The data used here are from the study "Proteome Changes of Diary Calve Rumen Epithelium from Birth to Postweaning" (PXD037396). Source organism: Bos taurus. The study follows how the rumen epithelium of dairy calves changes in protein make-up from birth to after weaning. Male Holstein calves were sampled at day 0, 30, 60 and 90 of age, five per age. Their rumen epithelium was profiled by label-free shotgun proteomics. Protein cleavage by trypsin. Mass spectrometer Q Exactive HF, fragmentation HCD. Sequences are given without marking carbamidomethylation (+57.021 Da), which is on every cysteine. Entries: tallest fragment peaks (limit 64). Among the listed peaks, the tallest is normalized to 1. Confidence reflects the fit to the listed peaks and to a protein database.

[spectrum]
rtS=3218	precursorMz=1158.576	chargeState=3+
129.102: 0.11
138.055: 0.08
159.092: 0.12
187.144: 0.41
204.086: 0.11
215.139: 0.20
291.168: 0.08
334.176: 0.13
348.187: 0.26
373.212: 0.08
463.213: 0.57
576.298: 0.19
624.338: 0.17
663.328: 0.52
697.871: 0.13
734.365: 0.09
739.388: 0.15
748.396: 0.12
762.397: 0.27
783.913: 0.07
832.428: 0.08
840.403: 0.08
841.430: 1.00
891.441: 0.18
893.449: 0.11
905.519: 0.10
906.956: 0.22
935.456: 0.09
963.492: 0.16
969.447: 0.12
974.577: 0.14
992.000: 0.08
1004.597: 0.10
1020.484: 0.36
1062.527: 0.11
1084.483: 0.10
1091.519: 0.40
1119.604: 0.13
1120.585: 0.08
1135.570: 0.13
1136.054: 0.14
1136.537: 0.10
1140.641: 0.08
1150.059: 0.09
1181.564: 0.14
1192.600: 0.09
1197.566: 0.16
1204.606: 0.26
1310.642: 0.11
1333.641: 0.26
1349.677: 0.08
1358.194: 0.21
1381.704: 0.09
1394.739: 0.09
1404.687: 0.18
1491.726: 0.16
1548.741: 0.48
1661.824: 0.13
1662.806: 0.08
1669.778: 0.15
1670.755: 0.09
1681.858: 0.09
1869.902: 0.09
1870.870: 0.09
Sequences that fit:
#1 TIGTKPVAHVDQFTADMLGSAELAEEVSLN[Deamidated]GSGK [99%]
PTMs: deamidation on N30 | Calculated mass: 3472.7032 Da | Intensity explained: 72% | Backbone bonds with an ion: 25 of 33 | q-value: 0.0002 | Protein match: T-complex protein 1 subunit delta (CCT4, Q2T9X2) | Position in protein: 342-375 | Stretches of unproven order: T1-I2, G3-T4, K5-H9, S32-K34
Fragment annotation: 129.102 [y1-H2O] | 187.144 [a2] | 215.139 [b2] | 291.168 [y3] | 348.187 [y4] | 373.212 [b4] | 463.213 [y5] | 576.298 [y6] | 624.338 [b12(2+)] | 663.328 [y7] | 697.871 [b13(2+)] | 739.388 [b14-H2O(2+)] | 748.396 [b14(2+)] | 762.397 [y8] | 783.913 [b15(2+)] | 832.428 [b16-H2O(2+)] | 841.430 [b16(2+)] | 891.441 [y9] | 905.519 [b9] | 906.956 [b17(2+)] | 963.492 [b18(2+)] | 992.000 [b19(2+)] | 1004.597 [b10] | 1020.484 [y10] | 1062.527 [b21-NH3(2+)] | 1091.519 [y11] | 1119.604 [b11] | 1135.570 [b22(2+)] | 1204.606 [y12] | 1333.641 [y13] | 1394.739 [b13] | 1404.687 [y14] | 1491.726 [y15] | 1548.741 [y16] | 1661.824 [y17] | 1681.858 [b16]